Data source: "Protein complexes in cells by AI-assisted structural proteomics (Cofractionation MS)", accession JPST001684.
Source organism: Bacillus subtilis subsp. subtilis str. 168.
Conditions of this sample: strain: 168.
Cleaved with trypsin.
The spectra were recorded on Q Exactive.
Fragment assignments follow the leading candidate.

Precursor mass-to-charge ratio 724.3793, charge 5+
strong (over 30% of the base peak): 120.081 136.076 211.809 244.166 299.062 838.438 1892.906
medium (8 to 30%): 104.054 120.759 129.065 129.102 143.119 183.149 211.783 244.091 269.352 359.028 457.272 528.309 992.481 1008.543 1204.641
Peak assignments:
| m/z | ion |
|---|---|
| 244.166 | y2+ +PK |
| 457.272 | y4+ +NV |
| 528.309 | y5+ +A |
| 838.438 | y7+ +YF |
| 1008.543 | y9+ +AV |
| 129.102 | y1-H2O+ |
| 129.065 | internal GA |
| 244.091 | internal NE |
| 104.054 | imm M |
| 120.081 | imm F |
| 136.076 | imm Y |
Candidates, best first:
- KLVEQGAEHVIVSMAGDGALLFTNEAVYFANVPK, 60%
Precursor neutral mass: 3616.860 Da